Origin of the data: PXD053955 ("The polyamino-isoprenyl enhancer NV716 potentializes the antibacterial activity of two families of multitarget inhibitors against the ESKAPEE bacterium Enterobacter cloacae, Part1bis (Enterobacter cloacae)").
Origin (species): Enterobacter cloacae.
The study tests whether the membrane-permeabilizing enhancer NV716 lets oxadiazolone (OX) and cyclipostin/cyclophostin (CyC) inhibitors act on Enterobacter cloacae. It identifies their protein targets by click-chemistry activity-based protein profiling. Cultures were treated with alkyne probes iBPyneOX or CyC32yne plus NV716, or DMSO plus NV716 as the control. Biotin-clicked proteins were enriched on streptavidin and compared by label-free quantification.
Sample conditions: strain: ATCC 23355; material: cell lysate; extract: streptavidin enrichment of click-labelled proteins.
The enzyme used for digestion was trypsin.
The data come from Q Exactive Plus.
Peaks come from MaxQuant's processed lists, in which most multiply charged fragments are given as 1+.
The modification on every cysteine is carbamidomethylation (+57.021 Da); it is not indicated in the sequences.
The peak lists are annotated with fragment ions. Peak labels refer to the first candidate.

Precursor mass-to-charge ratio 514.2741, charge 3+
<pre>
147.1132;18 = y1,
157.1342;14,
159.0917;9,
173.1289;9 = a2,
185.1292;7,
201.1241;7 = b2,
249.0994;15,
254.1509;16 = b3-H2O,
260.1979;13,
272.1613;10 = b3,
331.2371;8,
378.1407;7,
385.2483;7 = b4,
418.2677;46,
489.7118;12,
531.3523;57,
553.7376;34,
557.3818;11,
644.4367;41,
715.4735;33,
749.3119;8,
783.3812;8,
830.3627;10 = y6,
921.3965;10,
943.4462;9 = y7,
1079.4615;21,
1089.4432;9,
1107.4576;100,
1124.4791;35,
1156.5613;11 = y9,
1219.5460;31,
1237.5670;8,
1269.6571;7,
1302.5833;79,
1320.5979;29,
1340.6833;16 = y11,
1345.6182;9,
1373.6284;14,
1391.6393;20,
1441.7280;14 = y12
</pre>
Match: VTALNVIHYMHDK (good)
Formula: C69H109N19O19S; Calculated mass: 1539.7868 Da; Precursor mass error: +8.9 ppm; Bond coverage: 7 of 12; Measured neutral mass: 1539.800 Da; Peptide ends: one end was not made by the enzyme